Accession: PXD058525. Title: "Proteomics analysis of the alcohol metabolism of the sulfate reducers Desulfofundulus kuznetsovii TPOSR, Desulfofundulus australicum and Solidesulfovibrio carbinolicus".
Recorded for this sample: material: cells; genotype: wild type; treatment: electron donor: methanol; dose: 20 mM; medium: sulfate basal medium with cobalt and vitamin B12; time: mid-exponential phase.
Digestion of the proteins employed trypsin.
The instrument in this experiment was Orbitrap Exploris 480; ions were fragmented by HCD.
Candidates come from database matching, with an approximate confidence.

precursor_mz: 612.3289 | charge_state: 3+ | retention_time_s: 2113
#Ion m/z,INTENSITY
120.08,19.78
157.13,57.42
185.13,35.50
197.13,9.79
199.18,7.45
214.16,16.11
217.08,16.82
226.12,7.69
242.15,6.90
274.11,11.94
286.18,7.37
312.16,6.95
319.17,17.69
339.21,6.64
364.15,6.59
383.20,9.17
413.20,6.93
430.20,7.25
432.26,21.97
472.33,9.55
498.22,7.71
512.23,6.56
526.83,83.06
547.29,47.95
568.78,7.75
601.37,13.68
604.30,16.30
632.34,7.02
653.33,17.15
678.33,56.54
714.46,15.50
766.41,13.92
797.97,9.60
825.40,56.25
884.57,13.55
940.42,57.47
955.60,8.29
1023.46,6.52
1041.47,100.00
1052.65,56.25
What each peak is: 217.08 is b2; 319.17 is y5²⁺; 547.29 is y10²⁺; 632.34 is y12²⁺
Potential peptides:
  TDELIAVGAEAKEYLGR (probable, 90%)
Modifications: none
Elemental formula: C80H131N21O28
Error: +9.6 ppm
Matched intensity: 10%
Cleavages seen: 4 of 16
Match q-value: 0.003
Neutral mass: 1833.965 Da
Stretches of unproven order: T1-D2, E3-I5, A6-V7, G8-K12, E13-R17
Probably mixed in: ALTDFMDISGR, charge 2, m/z 613.30; its peaks: 185.13 is b2; 286.18 is b3; 678.33 is y6; 825.40 is y7; 940.42 is y8; 1041.47 is y9